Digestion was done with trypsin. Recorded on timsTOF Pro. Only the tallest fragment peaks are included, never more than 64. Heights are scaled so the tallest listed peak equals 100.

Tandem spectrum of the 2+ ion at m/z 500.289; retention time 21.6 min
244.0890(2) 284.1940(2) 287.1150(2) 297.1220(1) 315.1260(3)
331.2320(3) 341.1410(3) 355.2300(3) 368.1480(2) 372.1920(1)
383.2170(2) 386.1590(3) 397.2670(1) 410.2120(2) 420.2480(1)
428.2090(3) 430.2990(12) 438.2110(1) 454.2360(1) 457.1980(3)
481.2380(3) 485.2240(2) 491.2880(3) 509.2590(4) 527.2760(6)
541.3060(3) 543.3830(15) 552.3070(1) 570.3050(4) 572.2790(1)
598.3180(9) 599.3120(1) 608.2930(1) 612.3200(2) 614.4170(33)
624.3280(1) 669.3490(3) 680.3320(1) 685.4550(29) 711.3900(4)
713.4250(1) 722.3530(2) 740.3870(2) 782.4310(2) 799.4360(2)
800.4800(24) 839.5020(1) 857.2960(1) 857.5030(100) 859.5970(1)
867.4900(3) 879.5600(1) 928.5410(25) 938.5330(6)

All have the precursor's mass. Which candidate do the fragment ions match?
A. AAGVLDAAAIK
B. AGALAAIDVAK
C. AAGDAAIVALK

C, sequence AAGDAAIVALK. Matched b and y ions stand at 8 for A, 3 for B and 12 for C.

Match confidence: 99%
Fragment ions:
- 331.2320: y3
- 430.2990: y4
- 543.3830: y5
- 614.4170: y6
- 685.4550: y7
- 800.4800: y8
- 857.5030: y9
- 928.5410: y10
- 315.1260: b4
- 386.1590: b5
- 457.1980: b6
- 669.3490: b8
- 740.3870: b9
- 839.5020: y9-H2O
- 420.2480: y9-H2O^2
- 297.1220: b4-H2O
- 368.1480: b5-H2O
- 491.2880: precursor-H2O^2
- 244.0890: internal-AGD
- 284.1940: internal-AIV
- 355.2300: internal-AAIV